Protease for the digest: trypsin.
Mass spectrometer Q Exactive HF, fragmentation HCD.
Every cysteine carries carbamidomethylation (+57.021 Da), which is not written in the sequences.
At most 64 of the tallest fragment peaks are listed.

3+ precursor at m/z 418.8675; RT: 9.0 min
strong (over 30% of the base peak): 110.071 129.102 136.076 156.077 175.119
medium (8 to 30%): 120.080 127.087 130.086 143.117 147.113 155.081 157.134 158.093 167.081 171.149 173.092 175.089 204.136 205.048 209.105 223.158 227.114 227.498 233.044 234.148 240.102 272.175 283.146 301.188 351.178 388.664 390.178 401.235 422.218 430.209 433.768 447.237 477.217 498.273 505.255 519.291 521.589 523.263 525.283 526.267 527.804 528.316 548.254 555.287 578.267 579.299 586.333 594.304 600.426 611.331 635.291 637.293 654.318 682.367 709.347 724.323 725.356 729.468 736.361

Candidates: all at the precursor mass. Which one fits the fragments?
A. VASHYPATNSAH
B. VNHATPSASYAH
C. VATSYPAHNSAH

It is B, VNHATPSASYAH.

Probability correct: 0.99
Peak assignments: immonium H 110.071, immonium Y 136.076, y1 156.077, y2-H2O 209.105, y2 227.114, b3 351.178, y3 390.178, b4 422.218, y4 477.217, b5-H2O 505.255, b5 523.263, y5 548.254, y11(2+) 578.267, y6 635.291